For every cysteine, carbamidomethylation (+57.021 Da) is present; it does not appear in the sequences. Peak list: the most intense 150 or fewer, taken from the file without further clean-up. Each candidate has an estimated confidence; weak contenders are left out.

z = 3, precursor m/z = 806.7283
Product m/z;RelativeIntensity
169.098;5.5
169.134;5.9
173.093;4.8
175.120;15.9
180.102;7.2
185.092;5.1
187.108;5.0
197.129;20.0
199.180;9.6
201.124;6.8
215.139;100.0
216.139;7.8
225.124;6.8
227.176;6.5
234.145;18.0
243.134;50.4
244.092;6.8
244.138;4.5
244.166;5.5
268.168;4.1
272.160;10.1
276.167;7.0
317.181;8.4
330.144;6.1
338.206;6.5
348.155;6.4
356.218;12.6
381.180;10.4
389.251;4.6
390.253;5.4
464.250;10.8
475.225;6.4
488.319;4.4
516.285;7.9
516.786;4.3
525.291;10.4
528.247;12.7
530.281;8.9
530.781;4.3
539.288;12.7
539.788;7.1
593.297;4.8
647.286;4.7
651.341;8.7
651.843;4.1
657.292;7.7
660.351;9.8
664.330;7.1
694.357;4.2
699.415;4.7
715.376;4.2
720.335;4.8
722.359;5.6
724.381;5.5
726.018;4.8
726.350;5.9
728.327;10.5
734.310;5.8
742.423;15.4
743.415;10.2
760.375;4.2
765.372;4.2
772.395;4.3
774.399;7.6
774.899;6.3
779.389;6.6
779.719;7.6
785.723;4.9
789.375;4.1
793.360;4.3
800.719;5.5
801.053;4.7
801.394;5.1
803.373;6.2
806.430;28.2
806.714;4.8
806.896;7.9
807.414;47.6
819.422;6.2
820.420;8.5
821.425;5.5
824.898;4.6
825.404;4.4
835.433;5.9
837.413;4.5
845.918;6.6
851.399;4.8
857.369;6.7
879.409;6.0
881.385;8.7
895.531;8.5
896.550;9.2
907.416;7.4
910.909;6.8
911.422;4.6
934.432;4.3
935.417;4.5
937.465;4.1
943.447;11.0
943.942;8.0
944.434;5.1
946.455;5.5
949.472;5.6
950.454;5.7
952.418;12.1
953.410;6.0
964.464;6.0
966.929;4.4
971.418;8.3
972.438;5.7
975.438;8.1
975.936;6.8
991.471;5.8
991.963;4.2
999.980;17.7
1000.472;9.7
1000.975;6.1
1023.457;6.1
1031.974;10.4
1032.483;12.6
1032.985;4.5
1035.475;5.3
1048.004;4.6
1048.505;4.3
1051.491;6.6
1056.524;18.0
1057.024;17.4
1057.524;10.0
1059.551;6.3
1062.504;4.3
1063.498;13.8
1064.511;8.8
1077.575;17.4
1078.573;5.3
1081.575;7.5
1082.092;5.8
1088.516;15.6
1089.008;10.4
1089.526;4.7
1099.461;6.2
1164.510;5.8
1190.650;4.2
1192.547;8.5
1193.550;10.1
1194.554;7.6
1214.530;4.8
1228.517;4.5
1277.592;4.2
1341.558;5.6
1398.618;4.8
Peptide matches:
- EILLEERGHLEQNEAEFM(+15.99)SK 99%
PTMs: oxidation on M18
Calculated mass: 2417.1533 Da
Error: +4.0 ppm
Bond coverage: 14 of 19
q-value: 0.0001
From protein: Phosphoethanolamine N-methyltransferase 2 (pmt-2, Q22993)
Position in protein: 380-399
Organism: Caenorhabditis elegans
Precursor neutral mass: 2417.163 Da
Stretches of unproven order: E1-I2, E6-H9, S19-K20
Peak assignments:
- 234.145: y2
- 381.180: y3
- 528.247: y4
- 657.292: y5
- 728.327: y6
- 857.369: y7
- 971.418: y8
- 1099.461: y9
- 1228.517: y10
- 910.909: y15^2+
- 975.438: y16^2+
- 1031.974: y17^2+
- 1088.516: y18^2+
- 726.018: y18^3+
- 243.134: b2
- 356.218: b3
- 1077.575: b9
- 539.288: b9^2+
- 1190.650: b10
- 660.351: b11^2+
- 724.381: b12^2+
- 845.918: b14^2+
- 317.181: y3-CH4SO
- 464.250: y4-CH4SO
- 664.330: y6-CH4SO
- 907.416: y8-CH4SO
- 953.410: y8-H2O
- 1035.475: y9-CH4SO
- 1164.510: y10-CH4SO
- 1277.592: y11-CH4SO
- 966.929: y16-NH3^2+
- 999.980: y17-CH4SO^2+
- 1023.457: y17-NH3^2+
- 1056.524: y18-CH4SO^2+
- 225.124: b2-H2O
- 338.206: b3-H2O
- 1059.551: b9-H2O
- 530.281: b9-H2O^2+
- 651.341: b11-H2O^2+
- 715.376: b12-H2O^2+
- 772.395: b13-H2O^2+
- 837.413: b14-NH3^2+
- 215.139: a2
- 800.719: precursor-H2O^3+
- 199.180: int IL-CO
- 227.176: int IL
- 244.092: int NE
- 330.144: int AEF-H2O
- 348.155: int AEF
- 244.138: b2 isotope
- 530.781: b9-H2O^2+ isotope
- 539.788: b9^2+ isotope
- 651.843: b11-H2O^2+ isotope
- 726.350: y18^3+ isotope
- 801.053: precursor-H2O^3+ isotope
- 801.394: precursor-H2O^3+ 2nd isotope
- 975.936: y16^2+ isotope
- 1032.483: y17^2+ isotope
- 1032.985: y17^2+ 2nd isotope
- 1057.024: y18-CH4SO^2+ isotope
- 1057.524: y18-CH4SO^2+ 2nd isotope
- 1078.573: b9 isotope
- 1089.008: y18^2+ isotope
Further peaks fit a co-eluting peptide: SALM(+15.99)ENESEDVLTR/2 at m/z 805.38, with y1 175.120, b3 272.160, y2 276.167, y3 389.251, y4 488.319, y7 819.422, y9 1062.504

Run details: Organisms in this study: Caenorhabditis elegans and Homo sapiens. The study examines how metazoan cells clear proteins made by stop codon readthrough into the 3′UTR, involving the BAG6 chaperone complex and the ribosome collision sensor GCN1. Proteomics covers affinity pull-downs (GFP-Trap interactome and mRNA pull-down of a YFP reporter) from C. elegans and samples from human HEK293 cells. Protease used: trypsin. Fragment spectra were generated by HCD and measured on Q Exactive HF.